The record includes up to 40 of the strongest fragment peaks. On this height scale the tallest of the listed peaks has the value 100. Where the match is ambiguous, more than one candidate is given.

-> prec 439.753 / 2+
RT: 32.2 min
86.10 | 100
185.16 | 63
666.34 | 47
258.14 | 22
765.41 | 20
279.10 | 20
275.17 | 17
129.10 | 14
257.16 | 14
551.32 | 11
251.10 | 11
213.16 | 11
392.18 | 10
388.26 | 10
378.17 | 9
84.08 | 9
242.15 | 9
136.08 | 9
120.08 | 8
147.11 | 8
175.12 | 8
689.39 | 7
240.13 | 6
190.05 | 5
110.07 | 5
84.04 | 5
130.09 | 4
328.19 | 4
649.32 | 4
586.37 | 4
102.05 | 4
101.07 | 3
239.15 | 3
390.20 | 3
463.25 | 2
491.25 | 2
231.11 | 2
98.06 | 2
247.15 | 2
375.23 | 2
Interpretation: LVDYIQK (0.99)
Modified residues: none | Formula: C41H67N9O12 | Monoisotopic mass: 877.4909 Da | Intensity explained: 88% | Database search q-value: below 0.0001 | Species: Toxoplasma gondii | Order not shown by the fragments: none
Assigned peaks: 84.04 immonium Q-17; 84.08 immonium K-17; 86.10 immonium L/I; 101.07 immonium Q; 129.10 y1-18; 130.09 y1-17; 136.08 immonium Y; 147.11 y1; 185.16 a2; 213.16 b2; 242.15 int(IQ); 251.10 int(DY-28); 257.16 y2-18; 258.14 y2-17; 275.17 y2; 279.10 int(DY); 328.19 b3; 378.17 int(VDY); 388.26 y3; 392.18 int(DYI); 463.25 a4; 491.25 b4; 551.32 y4; 649.32 y5-17; 666.34 y5; 765.41 y6

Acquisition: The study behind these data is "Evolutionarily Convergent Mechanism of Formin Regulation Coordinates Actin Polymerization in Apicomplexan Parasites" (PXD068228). Sample origin: Toxoplasma gondii ME49. Sample details: strain: ME49; extract: in-gel tryptic digest. Proteins were subjected to digestion with trypsin. Spectrometer: Orbitrap Eclipse.